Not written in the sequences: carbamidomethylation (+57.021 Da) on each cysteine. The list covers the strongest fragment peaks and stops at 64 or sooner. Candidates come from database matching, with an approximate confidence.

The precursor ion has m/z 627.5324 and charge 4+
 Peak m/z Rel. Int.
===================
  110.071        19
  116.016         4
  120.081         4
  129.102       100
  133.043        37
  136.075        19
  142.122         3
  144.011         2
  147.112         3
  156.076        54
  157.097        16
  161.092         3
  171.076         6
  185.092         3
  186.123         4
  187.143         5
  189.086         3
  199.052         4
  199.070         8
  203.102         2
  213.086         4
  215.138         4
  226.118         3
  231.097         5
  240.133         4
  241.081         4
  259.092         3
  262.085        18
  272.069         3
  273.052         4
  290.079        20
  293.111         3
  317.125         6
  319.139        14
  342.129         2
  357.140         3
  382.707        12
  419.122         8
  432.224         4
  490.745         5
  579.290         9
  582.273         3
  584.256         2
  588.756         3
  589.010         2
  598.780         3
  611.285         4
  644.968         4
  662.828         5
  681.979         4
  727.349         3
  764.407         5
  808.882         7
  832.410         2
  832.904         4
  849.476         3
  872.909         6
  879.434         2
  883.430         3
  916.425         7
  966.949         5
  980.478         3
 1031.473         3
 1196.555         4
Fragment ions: 156.076 is y1 +H | 319.139 is y2 +Y | 432.224 is y3 +L | 579.290 is y4 +F | 764.407 is y6 +GK | 382.707 is y6++ | 879.434 is y7 +D | 980.478 is y8 +T | 490.745 is y8++ | 1196.555 is y10 +TD | 598.780 is y10++ | 662.828 is y11++ +K | 727.349 is y12++ +E | 808.882 is y13++ +Y | 872.909 is y15++ +GA | 582.273 is y15+++ | 916.425 is y16++ +S | 611.285 is y16+++ | 966.949 is y17++ +T | 644.968 is y17+++ | 1031.473 is y18++ +E | 157.097 is b2 +GV | 317.125 is b3 +C | 129.102 is a2 | 161.092 is TS-CO internal | 171.076 is TS-H2O internal | 186.123 is GK internal | 189.086 is TS internal | 203.102 is ET-CO internal | 213.086 is ET-H2O internal | 231.097 is ET internal | 241.081 is EE-H2O internal | 259.092 is EE internal | 262.085 is CE-CO internal | 272.069 is CE-H2O internal | 290.079 is CE internal | 293.111 is YE internal | 419.122 is CEE internal | 110.071 is Imm-H | 120.081 is Imm-F | 133.043 is Imm-C(cam) | 136.075 is Imm-Y
Sequence: GVCEETSGAYEKTDTDGKFLYH
ID confidence: 99%
Chemical formula: C108H159N27O40S; Error: +1.9 ppm; Protein: Protein AMBP (AMBP, P02760); Neutral mass: 2506.100 Da

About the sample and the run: Sampled organism(s): Homo sapiens. The sample: material: urine; clinical group: healthy; extract: protein fraction (ultrafiltration retentate, digested); fraction: fraction 6; method: LC-MS/MS, Q Exactive. Fragmentation technique: HCD.